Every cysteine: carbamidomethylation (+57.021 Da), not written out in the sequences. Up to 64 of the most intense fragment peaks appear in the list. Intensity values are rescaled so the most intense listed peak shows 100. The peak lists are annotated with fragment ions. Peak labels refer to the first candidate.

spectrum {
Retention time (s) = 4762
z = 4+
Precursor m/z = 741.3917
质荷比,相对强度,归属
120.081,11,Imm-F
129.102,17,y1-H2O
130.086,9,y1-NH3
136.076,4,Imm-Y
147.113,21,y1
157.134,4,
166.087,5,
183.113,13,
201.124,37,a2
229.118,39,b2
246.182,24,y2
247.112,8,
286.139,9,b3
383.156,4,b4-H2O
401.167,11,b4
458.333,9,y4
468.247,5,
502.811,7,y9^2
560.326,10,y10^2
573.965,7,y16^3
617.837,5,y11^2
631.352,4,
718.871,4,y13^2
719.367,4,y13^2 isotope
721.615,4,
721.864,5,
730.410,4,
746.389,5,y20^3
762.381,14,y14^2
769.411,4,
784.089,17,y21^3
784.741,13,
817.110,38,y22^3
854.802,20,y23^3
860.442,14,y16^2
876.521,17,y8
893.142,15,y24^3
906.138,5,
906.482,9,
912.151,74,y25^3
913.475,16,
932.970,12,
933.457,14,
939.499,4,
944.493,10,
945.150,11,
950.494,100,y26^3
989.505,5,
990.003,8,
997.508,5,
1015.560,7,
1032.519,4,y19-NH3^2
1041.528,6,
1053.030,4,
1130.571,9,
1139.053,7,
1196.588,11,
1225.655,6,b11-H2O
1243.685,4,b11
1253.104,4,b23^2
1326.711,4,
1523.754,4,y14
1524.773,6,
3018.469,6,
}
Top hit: IDGN[+0.9840]LVIRPYTPVSSDDDKGFVDLVVK, probability 98%
Modified residues: deamidation on N4; Formula: C133H212N32O44; Monoisotopic mass: 2961.5335 Da; Precursor mass error: +1.4 ppm; Matched intensity: 71%; Cleavages seen: 17 of 26; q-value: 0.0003; Neutral mass: 2961.538 Da; Order not shown by the fragments: R8-T11, P12-V13, S15-D16, G20-D23, L24-V25

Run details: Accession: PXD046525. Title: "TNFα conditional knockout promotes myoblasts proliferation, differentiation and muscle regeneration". The analysed material came from Mus musculus. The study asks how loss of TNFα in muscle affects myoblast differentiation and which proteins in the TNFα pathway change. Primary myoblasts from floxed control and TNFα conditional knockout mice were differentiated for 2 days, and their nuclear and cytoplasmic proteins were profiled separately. The sample: material: primary myoblasts; genotype: floxed control (Tnf flox); time: 2 days differentiation; extract: cytoplasmic protein fraction. Protease for the digest: trypsin. Instrument: Orbitrap Exploris 480; fragmentation: HCD.